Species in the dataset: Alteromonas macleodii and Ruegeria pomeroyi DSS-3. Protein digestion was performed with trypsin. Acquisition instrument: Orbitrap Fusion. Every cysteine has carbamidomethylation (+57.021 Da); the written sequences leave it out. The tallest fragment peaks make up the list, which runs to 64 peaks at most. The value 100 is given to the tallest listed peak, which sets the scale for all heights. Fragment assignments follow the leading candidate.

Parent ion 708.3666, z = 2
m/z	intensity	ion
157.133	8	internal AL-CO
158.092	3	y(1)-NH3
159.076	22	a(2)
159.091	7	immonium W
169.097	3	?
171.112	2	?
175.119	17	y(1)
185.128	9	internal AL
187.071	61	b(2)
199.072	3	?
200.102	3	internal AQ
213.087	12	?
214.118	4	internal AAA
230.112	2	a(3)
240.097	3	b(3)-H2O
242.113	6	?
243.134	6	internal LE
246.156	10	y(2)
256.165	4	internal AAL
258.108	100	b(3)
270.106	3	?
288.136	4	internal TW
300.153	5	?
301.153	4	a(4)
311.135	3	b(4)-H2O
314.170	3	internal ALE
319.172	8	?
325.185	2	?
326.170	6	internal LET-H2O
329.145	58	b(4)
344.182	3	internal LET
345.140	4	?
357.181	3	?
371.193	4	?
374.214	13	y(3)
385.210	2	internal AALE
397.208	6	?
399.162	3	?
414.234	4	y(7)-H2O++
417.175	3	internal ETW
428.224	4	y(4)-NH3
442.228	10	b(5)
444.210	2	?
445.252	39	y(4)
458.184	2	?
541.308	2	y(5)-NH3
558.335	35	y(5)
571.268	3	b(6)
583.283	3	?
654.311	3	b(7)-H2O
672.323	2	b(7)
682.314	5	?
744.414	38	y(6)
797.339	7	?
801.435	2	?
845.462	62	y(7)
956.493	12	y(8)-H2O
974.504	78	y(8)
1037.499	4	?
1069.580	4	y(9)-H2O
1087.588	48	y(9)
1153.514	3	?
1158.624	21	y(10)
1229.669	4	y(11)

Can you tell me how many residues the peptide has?
A total of 13 residues.

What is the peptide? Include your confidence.
DAAALETWIAQAR [high]